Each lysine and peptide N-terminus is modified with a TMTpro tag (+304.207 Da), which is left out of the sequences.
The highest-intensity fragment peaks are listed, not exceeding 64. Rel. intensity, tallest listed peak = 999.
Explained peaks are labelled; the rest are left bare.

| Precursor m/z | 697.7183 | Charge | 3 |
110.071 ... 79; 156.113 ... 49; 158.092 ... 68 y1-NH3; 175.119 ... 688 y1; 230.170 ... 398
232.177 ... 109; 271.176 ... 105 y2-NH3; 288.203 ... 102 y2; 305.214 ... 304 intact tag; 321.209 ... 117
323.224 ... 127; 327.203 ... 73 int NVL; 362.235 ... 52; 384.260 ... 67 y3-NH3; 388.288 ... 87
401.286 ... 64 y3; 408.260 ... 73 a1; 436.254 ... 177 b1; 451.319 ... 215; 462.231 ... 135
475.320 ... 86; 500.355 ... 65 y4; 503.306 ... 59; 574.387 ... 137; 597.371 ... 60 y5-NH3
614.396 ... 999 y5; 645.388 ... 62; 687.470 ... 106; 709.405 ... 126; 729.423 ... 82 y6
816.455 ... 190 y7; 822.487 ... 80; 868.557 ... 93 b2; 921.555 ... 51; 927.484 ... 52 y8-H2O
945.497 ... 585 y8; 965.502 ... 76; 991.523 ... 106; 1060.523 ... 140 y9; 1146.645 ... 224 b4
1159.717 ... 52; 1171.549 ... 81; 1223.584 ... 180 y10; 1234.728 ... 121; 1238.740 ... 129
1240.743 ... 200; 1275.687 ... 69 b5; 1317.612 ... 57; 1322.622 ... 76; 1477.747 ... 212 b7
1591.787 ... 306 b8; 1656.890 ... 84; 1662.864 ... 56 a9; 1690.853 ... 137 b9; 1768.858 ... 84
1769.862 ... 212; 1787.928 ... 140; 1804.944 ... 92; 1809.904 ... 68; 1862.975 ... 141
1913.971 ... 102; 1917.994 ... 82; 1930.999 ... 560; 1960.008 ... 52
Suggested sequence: MKYDESDNVLIR (very strong, 99%)
Mods: only the fixed ones; Intensity explained: 53%; Bond coverage: 11 of 11; Measured neutral mass: 2090.133 Da; Residues the ladder does not order: none

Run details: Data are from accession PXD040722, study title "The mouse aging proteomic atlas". Organism of origin: Mus musculus. Sample details: strain: C57BL/6J; genotype: wild type; mixed in run: ages 6, 15, 24 and 30 months. The digesting enzyme was trypsin. The mass spectrometer was Orbitrap Fusion Lumos.